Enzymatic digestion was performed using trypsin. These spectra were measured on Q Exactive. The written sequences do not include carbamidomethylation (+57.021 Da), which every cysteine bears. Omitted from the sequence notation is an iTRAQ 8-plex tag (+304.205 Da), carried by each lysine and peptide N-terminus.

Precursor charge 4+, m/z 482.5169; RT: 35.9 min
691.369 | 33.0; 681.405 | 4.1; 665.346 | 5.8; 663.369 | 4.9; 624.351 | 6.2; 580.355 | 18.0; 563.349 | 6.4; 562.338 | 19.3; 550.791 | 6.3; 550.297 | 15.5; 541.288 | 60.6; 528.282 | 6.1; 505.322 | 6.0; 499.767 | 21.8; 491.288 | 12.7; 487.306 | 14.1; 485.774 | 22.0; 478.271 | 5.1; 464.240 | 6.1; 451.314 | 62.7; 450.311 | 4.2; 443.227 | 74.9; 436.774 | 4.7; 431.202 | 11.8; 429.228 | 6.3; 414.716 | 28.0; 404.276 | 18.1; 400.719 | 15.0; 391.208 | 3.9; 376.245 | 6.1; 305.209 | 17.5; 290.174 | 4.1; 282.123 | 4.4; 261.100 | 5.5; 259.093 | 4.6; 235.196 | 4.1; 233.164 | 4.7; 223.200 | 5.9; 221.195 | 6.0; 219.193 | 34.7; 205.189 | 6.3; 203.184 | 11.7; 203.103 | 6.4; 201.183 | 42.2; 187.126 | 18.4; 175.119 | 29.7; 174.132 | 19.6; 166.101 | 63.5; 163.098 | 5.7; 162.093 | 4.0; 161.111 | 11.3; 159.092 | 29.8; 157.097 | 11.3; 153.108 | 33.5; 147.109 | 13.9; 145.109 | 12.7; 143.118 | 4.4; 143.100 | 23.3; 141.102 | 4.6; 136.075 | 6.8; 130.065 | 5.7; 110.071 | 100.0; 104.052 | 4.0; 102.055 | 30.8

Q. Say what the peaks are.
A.
| m/z | ion |
|---|---|
| 451.314 | y1 |
| 580.355 | y2 |
| 681.405 | y3 |
| 491.288 | b1 |
| 691.369 | b3 |
| 414.716 | b4^2 |
| 443.227 | b5^2 |
| 499.767 | b6^2 |
| 550.297 | b7^2 |
| 562.338 | y2-18 |
| 541.288 | b7-18^2 |
| 665.346 | b9-18^2 |
| 663.369 | a3 |
| 102.055 | imm E |
| 110.071 | imm H |
| 159.092 | imm W |
| 305.209 | tag ion |

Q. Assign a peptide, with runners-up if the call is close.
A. WAEHGLTFTEK
How sure: confident

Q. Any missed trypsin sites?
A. No missed cleavages.